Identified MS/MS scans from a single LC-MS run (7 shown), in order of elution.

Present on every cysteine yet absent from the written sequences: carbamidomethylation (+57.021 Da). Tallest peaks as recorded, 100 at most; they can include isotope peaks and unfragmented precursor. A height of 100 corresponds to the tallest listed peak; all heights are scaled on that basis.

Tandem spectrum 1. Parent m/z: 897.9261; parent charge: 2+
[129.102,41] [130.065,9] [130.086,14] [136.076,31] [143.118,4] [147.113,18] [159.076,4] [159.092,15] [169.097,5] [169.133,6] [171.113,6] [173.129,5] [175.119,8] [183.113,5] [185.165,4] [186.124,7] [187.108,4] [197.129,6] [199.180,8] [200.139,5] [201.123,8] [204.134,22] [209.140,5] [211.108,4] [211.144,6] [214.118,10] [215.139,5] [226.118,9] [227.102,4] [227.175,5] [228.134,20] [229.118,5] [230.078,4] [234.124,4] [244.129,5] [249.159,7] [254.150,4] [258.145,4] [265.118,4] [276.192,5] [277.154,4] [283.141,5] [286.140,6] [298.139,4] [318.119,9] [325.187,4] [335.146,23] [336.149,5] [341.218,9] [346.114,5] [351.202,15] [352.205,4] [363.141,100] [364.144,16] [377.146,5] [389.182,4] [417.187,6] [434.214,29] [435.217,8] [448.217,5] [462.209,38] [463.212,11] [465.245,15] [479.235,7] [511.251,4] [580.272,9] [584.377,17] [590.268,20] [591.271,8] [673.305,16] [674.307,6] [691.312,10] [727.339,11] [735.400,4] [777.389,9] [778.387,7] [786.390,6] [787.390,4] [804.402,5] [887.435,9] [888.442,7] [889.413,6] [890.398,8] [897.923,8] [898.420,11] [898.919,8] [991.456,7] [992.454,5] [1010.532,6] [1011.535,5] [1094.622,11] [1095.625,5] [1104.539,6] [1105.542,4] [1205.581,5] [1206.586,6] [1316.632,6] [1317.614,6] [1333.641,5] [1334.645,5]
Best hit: [-17.0265]-QNHVQTLTYFDNFGK
Conf.: 99%
Explained intensity: 69%; Cleavages seen: 12 of 14
Peak labels: 129.102 y1-H2O, 130.086 y1-NH3, 136.076 Imm-Y, 147.113 y1, 186.124 y2-H2O, 187.108 y2-NH3, 197.129 int TL-H2O, 200.139 int VQ-CO, 204.134 y2, 215.139 int TL, 228.134 int VQ, 230.078 int DN, 265.118 int TY, 335.146 a3, 336.149 a3 M+1, 346.114 b3-NH3, 351.202 y3, 352.205 y3 M+1, 363.141 b3, 364.144 b3 M+1, 377.146 int FDN, 434.214 a4, 435.217 a4 M+1, 448.217 y4-NH3, 462.209 b4, 463.212 b4 M+1, 465.245 y4, 479.235 int NHVQ, 580.272 y5, 590.268 b5, 591.271 b5 M+1, 673.305 b6-H2O, 674.307 b6-H2O M+1, 691.312 b6, 727.339 y6, 786.390 b7-H2O, 787.390 b7-H2O M+1, 804.402 b7, 887.435 b8-H2O, 888.442 b8-H2O M+1, 889.413 prec-NH3++, 890.398 y7, 897.923 prec++, 898.420 prec++ M+1, 898.919 prec++ M+2, 991.456 y8, 992.454 y8 M+1, 1104.539 y9, 1105.542 y9 M+1, 1205.581 y10, 1206.586 y10 M+1, 1333.641 y11, 1334.645 y11 M+1

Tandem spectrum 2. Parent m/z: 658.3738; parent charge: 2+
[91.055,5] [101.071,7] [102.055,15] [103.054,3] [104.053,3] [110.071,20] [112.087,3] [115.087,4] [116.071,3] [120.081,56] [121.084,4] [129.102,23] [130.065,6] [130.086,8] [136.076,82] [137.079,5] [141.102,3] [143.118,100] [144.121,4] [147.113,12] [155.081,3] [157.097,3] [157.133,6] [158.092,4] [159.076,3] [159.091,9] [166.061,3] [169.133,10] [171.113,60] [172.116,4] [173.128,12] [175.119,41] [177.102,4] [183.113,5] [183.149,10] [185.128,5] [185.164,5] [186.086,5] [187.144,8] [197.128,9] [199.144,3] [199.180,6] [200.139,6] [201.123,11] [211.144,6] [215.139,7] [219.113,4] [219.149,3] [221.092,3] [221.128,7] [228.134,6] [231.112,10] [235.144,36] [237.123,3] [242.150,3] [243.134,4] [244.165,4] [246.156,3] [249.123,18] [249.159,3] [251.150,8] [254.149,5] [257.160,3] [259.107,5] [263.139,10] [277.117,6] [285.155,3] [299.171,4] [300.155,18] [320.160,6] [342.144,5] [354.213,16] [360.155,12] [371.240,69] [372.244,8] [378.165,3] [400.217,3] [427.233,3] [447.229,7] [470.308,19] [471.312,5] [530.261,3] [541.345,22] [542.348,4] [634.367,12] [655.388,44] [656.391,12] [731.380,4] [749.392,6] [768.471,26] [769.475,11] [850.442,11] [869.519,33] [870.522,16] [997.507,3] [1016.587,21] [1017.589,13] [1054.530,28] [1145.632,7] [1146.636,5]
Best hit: GIEFTLNAVPVR
Conf.: 99%
Explained intensity: 63%; Cleavages seen: 9 of 11
Peak labels: 102.055 Imm-E, 112.087 Imm-R-NH3, 120.081 Imm-F, 121.084 Imm-F M+1, 143.118 a2, 144.121 a2 M+1, 158.092 y1-NH3, 169.133 int VP-CO, 171.113 b2, 172.116 b2 M+1, 175.119 y1, 186.086 int NA, 187.144 int TL-CO, 197.128 int VP, 200.139 int LN-CO, 215.139 int TL, 221.128 int FT-CO, 228.134 int LN, 231.112 int FT-H2O, 243.134 int IE, 249.123 int FT, 257.160 y2-NH3, 259.107 int EF-H2O, 277.117 int EF, 285.155 int NAV, 299.171 int LNA, 300.155 b3, 354.213 y3-NH3, 360.155 int EFT-H2O, 371.240 y3, 372.244 y3 M+1, 378.165 int EFT, 400.217 int TLNA, 470.308 y4, 471.312 y4 M+1, 530.261 b5-H2O, 541.345 y5, 542.348 y5 M+1, 655.388 y6, 656.391 y6 M+1, 768.471 y7, 769.475 y7 M+1, 869.519 y8, 870.522 y8 M+1, 1016.587 y9, 1017.589 y9 M+1, 1145.632 y10, 1146.636 y10 M+1
Probably co-isolated: VYGFTDFQIAR, charge 2, m/z 658.84; its peaks: 246.156 y2, 263.139 b2, 320.160 b3, 634.367 y5, 749.392 y6, 850.442 y7, 997.507 y8, 1054.530 y9

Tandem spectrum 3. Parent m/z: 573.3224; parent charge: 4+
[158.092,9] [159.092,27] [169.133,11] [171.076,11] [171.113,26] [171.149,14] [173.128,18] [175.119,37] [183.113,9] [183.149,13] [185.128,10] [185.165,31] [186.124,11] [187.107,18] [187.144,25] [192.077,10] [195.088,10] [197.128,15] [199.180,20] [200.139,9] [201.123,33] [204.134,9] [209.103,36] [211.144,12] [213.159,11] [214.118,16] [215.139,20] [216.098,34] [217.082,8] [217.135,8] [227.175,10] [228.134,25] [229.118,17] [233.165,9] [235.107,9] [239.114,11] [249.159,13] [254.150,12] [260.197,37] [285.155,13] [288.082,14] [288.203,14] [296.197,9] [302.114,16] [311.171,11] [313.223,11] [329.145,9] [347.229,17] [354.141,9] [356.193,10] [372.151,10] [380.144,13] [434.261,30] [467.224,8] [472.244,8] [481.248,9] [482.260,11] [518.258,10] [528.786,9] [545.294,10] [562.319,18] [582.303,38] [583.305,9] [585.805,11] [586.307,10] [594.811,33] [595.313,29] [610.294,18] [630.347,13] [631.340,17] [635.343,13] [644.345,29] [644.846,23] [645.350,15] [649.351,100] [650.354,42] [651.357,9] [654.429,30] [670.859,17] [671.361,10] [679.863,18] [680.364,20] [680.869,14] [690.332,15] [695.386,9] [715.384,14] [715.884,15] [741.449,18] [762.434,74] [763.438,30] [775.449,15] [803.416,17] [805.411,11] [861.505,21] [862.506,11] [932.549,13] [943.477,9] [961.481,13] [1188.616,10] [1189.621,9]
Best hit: KHGGFYLGTIGGVAAVLSQSSIK
Conf.: 99%
Explained intensity: 49%; Cleavages seen: 13 of 22
Peak labels: 214.118 int GGV, 228.134 int IGG, 260.197 y2, 285.155 int GGVA, 347.229 y3, 434.261 y4, 472.244 b9-H2O++, 481.248 b9++, 528.786 b10-H2O++, 545.294 y5-NH3, 562.319 y5, 585.805 b12-H2O++, 586.307 b12-H2O++ M+1, 594.811 b12++, 595.313 b12++ M+1, 631.340 y6-H2O, 635.343 b13-H2O++, 644.345 b13++, 644.846 b13++ M+1, 645.350 b13++ M+2, 649.351 y6, 650.354 y6 M+1, 651.357 y6 M+2, 670.859 b14-H2O++, 671.361 b14-H2O++ M+1, 679.863 b14++, 680.364 b14++ M+1, 680.869 b14++ M+2, 690.332 b6, 715.384 b15++, 715.884 b15++ M+1, 762.434 y7, 763.438 y7 M+1, 803.416 b7, 861.505 y8, 862.506 y8 M+1, 932.549 y9, 943.477 b9-H2O, 961.481 b9, 1188.616 b12, 1189.621 b12 M+1

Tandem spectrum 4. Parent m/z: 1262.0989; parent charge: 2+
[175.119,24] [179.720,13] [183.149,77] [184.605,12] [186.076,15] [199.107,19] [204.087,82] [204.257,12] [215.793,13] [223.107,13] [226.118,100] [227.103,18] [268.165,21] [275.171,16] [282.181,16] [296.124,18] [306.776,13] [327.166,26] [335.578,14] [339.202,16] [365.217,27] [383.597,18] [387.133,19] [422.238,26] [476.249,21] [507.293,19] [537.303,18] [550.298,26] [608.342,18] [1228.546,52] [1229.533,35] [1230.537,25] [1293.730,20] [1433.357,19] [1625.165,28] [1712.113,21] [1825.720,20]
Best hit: TPQPIATLNEVMPECYEQFQK
Conf.: 90%
Explained intensity: 23%; Cleavages seen: 7 of 20
Peak labels: 199.107 b2, 275.171 y2, 282.181 int PIA, 327.166 b3, 339.202 int QPI, 387.133 int PEC, 422.238 y3, 507.293 int PQPIA, 537.303 b5, 550.298 y4, 608.342 b6

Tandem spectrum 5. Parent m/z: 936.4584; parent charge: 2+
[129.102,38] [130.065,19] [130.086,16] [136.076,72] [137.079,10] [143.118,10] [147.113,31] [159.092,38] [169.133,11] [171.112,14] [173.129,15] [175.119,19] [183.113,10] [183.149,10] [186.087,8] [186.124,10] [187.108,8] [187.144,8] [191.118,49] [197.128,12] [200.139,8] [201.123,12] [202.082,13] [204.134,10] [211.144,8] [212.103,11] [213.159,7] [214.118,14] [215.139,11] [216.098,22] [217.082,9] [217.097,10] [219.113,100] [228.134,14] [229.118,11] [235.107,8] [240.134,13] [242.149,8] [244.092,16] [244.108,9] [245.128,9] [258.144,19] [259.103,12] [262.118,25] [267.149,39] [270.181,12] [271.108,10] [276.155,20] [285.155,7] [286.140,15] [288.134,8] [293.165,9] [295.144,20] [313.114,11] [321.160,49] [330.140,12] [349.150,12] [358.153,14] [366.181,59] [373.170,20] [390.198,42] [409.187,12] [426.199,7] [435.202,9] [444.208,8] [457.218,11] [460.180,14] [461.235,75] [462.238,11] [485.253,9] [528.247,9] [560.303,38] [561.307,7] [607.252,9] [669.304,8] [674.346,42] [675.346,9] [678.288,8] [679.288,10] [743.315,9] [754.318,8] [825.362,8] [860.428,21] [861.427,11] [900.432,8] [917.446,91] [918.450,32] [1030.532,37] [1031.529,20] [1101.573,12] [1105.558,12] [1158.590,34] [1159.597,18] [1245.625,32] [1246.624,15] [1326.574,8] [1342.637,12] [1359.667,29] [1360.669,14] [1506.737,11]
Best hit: FAFFNSGAIGWNVANEK
Conf.: 99%
Explained intensity: 70%; Cleavages seen: 15 of 16
Peak labels: 129.102 y1-H2O, 130.086 y1-NH3, 143.118 int IG-CO, 147.113 y1, 159.092 Imm-W, 171.112 int IG, 186.087 int AN, 186.124 int NV-CO, 191.118 a2, 202.082 int NS, 214.118 int NV, 216.098 int SGA, 219.113 b2, 242.149 int GAI, 244.092 int NE, 244.108 int GW, 258.144 y2-H2O, 259.103 int NSG, 262.118 int FN, 267.149 int FF-CO, 276.155 y2, 285.155 int NVA, 295.144 int FF, 330.140 int NSGA, 349.150 int FNS, 358.153 int GWN, 366.181 b3, 373.170 y3-NH3, 390.198 y3, 409.187 int FFN, 444.208 y4-NH3, 457.218 int GWNV, 461.235 y4, 462.238 y4 M+1, 560.303 y5, 561.307 y5 M+1, 674.346 y6, 675.346 y6 M+1, 754.318 b7-NH3, 825.362 b8-NH3, 860.428 y7, 861.427 y7 M+1, 917.446 y8, 918.450 y8 M+1, 1030.532 y9, 1031.529 y9 M+1, 1101.573 y10, 1158.590 y11, 1159.597 y11 M+1, 1245.625 y12, 1246.624 y12 M+1, 1342.637 y13-NH3, 1359.667 y13, 1360.669 y13 M+1, 1506.737 y14

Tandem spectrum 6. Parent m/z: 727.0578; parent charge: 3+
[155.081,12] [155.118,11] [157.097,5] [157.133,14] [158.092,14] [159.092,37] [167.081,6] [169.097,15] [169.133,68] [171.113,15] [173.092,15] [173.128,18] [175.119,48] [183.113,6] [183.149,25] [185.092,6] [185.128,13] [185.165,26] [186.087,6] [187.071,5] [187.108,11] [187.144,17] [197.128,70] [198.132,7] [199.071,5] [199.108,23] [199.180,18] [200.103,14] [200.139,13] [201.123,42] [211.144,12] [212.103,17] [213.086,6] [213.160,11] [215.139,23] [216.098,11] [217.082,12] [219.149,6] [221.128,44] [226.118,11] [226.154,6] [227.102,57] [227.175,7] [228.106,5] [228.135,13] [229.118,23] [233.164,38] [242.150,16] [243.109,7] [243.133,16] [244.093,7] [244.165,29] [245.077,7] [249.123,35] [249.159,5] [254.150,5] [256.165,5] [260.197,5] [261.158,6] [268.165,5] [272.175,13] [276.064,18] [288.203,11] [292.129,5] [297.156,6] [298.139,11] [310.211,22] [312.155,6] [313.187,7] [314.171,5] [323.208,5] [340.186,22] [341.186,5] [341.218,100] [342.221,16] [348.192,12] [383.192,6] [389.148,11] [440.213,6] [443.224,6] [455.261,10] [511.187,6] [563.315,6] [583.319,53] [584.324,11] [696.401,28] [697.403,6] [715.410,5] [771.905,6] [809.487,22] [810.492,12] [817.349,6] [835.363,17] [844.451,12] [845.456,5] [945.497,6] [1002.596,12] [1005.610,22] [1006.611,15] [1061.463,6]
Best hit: TFDM[+15.9949]VGPAPELPVILGANPPK
Conf.: 99%
Explained intensity: 36%; Cleavages seen: 11 of 20
Peak labels: 171.113 y3++, 221.128 a2, 226.118 int GPA, 226.154 y2-H2O, 228.135 y4++, 242.150 int LGA, 243.109 int GAN, 244.165 y2, 249.123 b2, 254.150 int VGP, 298.139 int APE, 310.211 int LPV, 323.208 y3-H2O, 340.186 int PEL, 341.186 int PEL M+1, 341.218 y3, 342.221 y3 M+1, 455.261 y4, 511.187 b4, 583.319 y6, 584.324 y6 M+1, 696.401 y7, 697.403 y7 M+1, 809.487 y8, 810.492 y8 M+1, 817.349 b8-H2O, 835.363 b8, 1005.610 y10, 1006.611 y10 M+1, 1061.463 b10

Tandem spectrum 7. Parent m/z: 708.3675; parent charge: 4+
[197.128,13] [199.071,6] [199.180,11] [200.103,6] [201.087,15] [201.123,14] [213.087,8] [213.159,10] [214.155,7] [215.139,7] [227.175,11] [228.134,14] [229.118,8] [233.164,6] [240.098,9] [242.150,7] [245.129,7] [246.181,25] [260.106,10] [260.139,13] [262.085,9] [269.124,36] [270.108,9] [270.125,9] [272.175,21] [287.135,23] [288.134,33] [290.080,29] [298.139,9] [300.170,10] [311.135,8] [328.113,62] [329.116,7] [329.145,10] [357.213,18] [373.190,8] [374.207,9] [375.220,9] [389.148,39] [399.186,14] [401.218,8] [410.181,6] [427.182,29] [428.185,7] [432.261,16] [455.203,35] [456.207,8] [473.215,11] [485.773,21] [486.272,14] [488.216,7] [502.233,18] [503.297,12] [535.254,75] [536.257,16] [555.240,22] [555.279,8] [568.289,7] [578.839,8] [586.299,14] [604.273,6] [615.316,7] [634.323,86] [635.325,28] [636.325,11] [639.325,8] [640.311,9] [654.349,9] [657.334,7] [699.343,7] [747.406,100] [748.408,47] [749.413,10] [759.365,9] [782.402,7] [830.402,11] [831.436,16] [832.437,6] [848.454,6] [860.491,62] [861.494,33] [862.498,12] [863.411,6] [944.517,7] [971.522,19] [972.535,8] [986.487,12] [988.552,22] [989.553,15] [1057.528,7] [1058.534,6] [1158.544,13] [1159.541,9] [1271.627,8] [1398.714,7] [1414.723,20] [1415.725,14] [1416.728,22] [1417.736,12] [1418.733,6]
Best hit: NATWIAEQAGFKVPDDVQILVCEVK
Conf.: 99%
Explained intensity: 85%; Cleavages seen: 12 of 24; Protein match: Aldehyde-alcohol dehydrogenase (adhE, A0AAW4MWR8)
Peak labels: 197.128 int VP, 199.180 int IL-CO, 200.103 int QA, 201.087 int AE, 201.123 int EV-CO, 213.087 int PD, 213.159 int LV, 214.155 int QI-CO, 227.175 int IL, 228.134 int VQ, 229.118 int EV, 242.150 int QI, 246.181 y2, 260.106 int VC, 260.139 int TW-CO, 262.085 int CE-CO, 269.124 b3-H2O, 270.108 b3-NH3, 270.125 int TW-H2O, 272.175 int WI-CO, 287.135 b3, 288.134 int TW, 290.080 int CE, 300.170 int WI, 311.135 int AEQ-H2O, 328.113 int PDD, 329.116 int PDD M+1, 329.145 int AEQ, 357.213 y3-H2O, 373.190 int LVC, 374.207 y6++, 375.220 y3, 389.148 int VCE, 401.218 int TWI, 427.182 int VPDD, 428.185 int VPDD M+1, 432.261 int GFKV, 455.203 b4-H2O, 456.207 b4-H2O M+1, 473.215 b4, 485.773 y8-H2O++, 486.272 int ILVC, 488.216 int VCEV, 502.233 int LVCE, 535.254 y4, 536.257 y4 M+1, 555.240 int PDDVQ, 568.289 b5-H2O, 586.299 b5, 634.323 y5, 635.325 y5 M+1, 636.325 y5 M+2, 639.325 b6-H2O, 640.311 b6-NH3, 657.334 b6, 747.406 y6, 748.408 y6 M+1, 749.413 y6 M+2, 860.491 y7, 861.494 y7 M+1, 862.498 y7 M+2, 863.411 b16-H2O++, 971.522 y8-NH3, 988.552 y8, 989.553 y8 M+1, 1398.714 b13-H2O, 1414.723 y12, 1415.725 prec++, 1416.728 b13, 1417.736 b13 M+1, 1418.733 b13 M+2

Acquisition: Proteolysis: trypsin. The peptide ions were fragmented by HCD; the mass spectrometer was Q Exactive.